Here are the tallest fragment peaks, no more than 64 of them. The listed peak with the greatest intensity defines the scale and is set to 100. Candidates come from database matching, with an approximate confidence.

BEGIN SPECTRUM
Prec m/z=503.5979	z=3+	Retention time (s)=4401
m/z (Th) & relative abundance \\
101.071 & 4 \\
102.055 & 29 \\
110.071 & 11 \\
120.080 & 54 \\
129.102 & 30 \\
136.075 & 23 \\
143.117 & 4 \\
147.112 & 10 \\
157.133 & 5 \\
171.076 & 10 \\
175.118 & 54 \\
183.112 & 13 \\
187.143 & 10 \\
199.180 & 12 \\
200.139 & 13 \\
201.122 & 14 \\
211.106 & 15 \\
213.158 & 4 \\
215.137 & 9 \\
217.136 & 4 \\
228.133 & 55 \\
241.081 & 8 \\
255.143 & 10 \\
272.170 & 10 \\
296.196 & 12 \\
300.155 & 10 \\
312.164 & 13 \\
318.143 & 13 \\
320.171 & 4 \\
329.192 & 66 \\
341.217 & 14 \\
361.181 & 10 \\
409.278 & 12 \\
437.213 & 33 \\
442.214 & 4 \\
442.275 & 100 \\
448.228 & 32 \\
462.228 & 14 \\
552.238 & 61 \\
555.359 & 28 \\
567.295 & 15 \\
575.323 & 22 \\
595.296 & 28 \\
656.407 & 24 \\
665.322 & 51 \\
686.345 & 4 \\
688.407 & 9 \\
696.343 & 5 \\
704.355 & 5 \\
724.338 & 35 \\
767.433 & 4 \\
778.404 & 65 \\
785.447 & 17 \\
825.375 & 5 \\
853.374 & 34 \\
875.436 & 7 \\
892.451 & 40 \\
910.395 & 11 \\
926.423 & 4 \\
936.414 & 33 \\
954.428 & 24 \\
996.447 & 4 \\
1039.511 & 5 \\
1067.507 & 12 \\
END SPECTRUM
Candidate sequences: {"RYQFEETLLGPR": "99%"}
Modifications: none
Precursor neutral mass: 1507.772 Da
Order not fixed by the main ion series: R1-Y2
Assignments: immonium Q 101.071; immonium E 102.055; immonium F 120.080; immonium Y 136.075; y1 175.118; int(TL-CO) 187.143; int(TL) 215.137; y2-NH3 255.143; y2 272.170; y3-NH3 312.164; b2 320.171; y3 329.192; y4 442.275; b3 448.228; y5 555.359; b4 595.296; y6 656.407; a5 696.343; b5 724.338; y7-H2O 767.433; y7 785.447; b6 853.374; b7-H2O 936.414; b7 954.428; a8 1039.511; b8 1067.507

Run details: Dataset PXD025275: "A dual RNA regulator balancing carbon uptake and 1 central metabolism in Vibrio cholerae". Organism of origin: Vibrio cholerae O1 biovar El Tor str. N16961. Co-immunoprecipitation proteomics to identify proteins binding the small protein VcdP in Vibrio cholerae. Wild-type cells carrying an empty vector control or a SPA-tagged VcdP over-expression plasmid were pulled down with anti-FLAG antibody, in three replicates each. Recorded for this sample: material: cell lysate immunoprecipitate; genotype: wild type with SPA-tagged vcdP over-expression plasmid; treatment: anti-FLAG pull-down; medium: LB; time: mid-log phase. Enzyme: trypsin. Precursors were fragmented using HCD; instrument: Q Exactive Plus.